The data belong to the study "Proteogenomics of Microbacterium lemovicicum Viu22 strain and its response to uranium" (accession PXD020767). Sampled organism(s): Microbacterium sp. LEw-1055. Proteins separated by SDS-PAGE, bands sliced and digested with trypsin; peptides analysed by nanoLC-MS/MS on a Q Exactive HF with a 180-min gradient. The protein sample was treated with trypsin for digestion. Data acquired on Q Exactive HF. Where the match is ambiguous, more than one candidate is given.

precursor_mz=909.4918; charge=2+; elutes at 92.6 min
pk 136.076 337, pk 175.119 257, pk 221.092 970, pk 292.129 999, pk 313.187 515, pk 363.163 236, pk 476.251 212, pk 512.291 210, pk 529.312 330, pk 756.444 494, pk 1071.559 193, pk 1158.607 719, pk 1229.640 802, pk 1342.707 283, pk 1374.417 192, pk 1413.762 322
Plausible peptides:
1) YGAIALASSLDQVGPVTR (confidence 99%)
Mods: none | Monoisotopic mass: 1816.9683 Da | Precursor mass error: +0.4 ppm | Bonds covered: 10 of 17 | Precursor neutral mass: 1816.969 Da
Peak identities:
175.119  y1
529.312  y5
756.444  y7
1071.559  y10
1158.607  y11
1229.640  y12
1342.707  y13
1413.762  y14
221.092  b2
292.129  b3
476.251  b5
512.291  y5-NH3
313.187  int GAIA
136.076  imm. Y